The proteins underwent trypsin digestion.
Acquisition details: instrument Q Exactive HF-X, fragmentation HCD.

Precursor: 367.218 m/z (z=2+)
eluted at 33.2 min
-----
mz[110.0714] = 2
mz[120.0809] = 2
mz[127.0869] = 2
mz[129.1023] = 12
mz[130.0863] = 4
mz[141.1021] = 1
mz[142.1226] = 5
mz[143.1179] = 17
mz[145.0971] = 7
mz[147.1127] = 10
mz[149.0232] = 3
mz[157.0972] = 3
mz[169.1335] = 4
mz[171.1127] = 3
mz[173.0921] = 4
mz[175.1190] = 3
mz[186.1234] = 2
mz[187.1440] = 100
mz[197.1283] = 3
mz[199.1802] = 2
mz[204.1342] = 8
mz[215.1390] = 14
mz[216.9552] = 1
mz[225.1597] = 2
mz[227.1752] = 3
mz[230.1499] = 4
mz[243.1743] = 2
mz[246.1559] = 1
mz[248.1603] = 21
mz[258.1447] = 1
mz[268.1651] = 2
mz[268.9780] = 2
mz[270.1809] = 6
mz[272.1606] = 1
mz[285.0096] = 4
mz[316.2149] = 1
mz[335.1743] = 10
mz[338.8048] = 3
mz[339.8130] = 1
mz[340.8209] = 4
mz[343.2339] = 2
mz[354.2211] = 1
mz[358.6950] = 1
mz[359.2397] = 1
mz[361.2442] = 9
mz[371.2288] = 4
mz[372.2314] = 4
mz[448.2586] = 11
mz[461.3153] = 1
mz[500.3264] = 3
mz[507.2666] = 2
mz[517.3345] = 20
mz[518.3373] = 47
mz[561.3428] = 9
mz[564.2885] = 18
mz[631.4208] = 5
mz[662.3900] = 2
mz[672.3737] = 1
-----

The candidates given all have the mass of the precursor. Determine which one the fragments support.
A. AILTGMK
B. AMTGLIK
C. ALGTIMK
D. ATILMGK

D. b and y ion matches: 3 for A, 2 for B, 2 for C and 7 for D.

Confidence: secure
Labelled peaks:
147.1127 → y1 +K
204.1342 → y2 +G
335.1743 → y3 +M
448.2586 → y4 +L
561.3428 → y5 +I
662.3900 → y6 +T
173.0921 → b2 +AT
129.1023 → y1-H2O
130.0863 → y1-NH3
186.1234 → y2-H2O
268.1651 → b3-H2O
145.0971 → a2